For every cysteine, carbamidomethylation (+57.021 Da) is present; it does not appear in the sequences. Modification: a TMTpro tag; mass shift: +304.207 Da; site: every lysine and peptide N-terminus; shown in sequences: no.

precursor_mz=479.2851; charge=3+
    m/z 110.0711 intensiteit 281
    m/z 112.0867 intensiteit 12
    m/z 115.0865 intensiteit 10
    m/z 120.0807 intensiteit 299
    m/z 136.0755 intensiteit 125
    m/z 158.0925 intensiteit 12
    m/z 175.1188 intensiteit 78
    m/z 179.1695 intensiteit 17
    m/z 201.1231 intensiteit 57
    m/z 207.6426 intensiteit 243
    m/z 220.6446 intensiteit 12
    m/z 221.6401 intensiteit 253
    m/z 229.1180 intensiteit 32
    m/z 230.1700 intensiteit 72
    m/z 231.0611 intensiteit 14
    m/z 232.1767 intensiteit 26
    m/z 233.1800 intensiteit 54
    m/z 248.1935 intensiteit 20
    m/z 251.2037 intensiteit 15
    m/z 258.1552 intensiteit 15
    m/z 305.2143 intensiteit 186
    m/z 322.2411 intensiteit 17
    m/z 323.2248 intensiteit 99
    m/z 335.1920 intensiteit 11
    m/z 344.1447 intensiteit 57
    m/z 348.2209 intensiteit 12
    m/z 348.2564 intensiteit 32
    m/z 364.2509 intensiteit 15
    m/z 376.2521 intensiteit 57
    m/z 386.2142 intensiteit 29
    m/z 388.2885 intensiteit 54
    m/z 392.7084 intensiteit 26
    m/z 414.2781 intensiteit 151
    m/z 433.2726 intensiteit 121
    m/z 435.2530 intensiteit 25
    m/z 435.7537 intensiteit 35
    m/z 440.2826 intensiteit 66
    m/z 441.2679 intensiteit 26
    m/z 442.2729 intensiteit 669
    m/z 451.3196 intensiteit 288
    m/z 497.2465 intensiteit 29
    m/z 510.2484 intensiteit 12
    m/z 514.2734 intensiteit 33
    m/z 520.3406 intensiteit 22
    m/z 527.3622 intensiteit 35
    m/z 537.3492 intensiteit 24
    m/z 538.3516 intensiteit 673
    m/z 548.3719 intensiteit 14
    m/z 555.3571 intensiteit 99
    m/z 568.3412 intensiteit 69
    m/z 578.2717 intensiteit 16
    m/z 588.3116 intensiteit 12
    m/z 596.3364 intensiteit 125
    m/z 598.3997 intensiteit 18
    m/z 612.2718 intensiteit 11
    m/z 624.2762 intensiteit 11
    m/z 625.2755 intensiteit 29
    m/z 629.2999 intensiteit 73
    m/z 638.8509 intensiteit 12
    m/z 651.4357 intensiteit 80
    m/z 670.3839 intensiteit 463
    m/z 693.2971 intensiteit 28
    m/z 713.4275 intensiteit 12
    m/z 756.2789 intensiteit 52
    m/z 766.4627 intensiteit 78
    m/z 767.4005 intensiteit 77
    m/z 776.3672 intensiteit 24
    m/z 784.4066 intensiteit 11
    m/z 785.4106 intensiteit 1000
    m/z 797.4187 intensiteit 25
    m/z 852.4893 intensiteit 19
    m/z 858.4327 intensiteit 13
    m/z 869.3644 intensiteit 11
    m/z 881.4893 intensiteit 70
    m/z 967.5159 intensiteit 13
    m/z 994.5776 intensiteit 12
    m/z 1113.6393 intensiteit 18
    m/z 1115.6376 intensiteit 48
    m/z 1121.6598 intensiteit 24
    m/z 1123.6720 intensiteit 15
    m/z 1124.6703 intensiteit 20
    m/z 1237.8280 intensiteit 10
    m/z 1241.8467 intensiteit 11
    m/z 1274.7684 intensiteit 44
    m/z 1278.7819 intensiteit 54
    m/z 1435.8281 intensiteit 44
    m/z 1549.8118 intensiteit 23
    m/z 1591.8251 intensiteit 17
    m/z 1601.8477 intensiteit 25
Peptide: HLDDISK [high]
Mods: only the fixed ones
Elemental formula: C51[13C]14H108N12[15N]4O19
Mass error: +0.5 ppm
Share of listed intensity explained: 64%
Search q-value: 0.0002
Observed mass: 1434.833 Da
Order taken from the database: none
Peak assignments: H immonium (110.0711), internal-IS (201.1231), b1++ (221.6401), internal-LD (229.1180), internal-DD (231.0611), cleaved tag (305.2143), internal-LDD (344.1447), a1 (414.2781), b1 (442.2729), y1 (451.3196), y2-H2O (520.3406), a2 (527.3622), b2-H2O (537.3492), y2 (538.3516), b2 (555.3571), y3 (651.4357), b3 (670.3839), y4 (766.4627), b4-H2O (767.4005), b4 (785.4106), y5 (881.4893), b6-H2O (967.5159), y6 (994.5776)

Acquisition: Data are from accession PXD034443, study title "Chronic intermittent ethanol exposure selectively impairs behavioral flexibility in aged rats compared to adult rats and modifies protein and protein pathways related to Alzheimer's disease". Organism(s): Rattus norvegicus. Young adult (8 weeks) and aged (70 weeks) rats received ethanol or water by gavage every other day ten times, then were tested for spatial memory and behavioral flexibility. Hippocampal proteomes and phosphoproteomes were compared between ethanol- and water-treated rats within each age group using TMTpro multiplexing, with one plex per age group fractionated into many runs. Recorded for this sample: material: hippocampus; time: aged (70 weeks old at start); tmt mix: ethanol gavage and water gavage rats; fraction: 23. Digested with trypsin. The mass spectrometer used for acquisition was Q Exactive HF.